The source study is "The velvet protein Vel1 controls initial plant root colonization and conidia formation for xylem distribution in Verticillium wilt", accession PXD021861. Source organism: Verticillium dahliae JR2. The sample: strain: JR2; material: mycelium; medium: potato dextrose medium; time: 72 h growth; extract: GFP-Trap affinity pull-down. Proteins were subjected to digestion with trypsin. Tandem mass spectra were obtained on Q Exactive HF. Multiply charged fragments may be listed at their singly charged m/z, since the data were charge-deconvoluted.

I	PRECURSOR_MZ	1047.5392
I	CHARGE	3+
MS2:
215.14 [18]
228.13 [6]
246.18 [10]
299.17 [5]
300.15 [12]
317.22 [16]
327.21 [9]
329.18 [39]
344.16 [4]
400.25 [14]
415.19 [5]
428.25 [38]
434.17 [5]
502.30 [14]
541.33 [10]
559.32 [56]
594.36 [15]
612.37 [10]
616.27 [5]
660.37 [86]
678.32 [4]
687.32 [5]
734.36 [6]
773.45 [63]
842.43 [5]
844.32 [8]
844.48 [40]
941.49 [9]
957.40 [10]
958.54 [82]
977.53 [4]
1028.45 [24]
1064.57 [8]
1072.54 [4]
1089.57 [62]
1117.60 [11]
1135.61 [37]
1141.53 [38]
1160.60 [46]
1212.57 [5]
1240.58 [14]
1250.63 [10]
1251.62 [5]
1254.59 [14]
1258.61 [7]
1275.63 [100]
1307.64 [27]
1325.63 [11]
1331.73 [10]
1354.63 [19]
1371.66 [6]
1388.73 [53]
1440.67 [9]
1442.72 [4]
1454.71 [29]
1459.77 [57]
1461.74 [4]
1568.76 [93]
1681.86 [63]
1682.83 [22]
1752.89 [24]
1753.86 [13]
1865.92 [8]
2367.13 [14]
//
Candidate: TINVLAIDHSAN(deam)GFNIALDAMNALTGGQAVK
ID confidence: 98%
Modified residues: deamidation on N12; Formula: C136H222N38O45S; Calculated mass: 3139.5972 Da; Precursor mass error: -0.5 ppm; Intensity explained: 81%; Backbone bonds with an ion: 25 of 30; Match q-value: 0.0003; Source protein: SnodProt1 (BJF96_g8681, A0A2J8F2T3); Residues: 90-120
Annotated peaks: 215.14 b2; 228.13 internal-IN; 246.18 y2; 299.17 internal-NIA; 300.15 internal-AID; 317.22 y3; 329.18 b3; 344.16 internal-TGGQ; 400.25 a4; 428.25 b4; 434.17 internal-N(deam)GFN; 502.30 y5; 541.33 b5; 559.32 y6; 594.36 b6-H2O; 612.37 b6; 660.37 y7; 773.45 y8; 844.48 y9; 941.49 y10-NH3; 958.54 y10; 977.53 b9; 1064.57 b10; 1072.54 y11-NH3; 1089.57 y11; 1117.60 b11-H2O; 1135.61 b11; 1160.60 y12; 1250.63 b12; 1258.61 y13-NH3; 1275.63 y13; 1307.64 b13; 1388.73 y14; 1442.72 y15-NH3; 1454.71 b14; 1459.77 y15; 1568.76 b15; 1681.86 b16; 1752.89 b17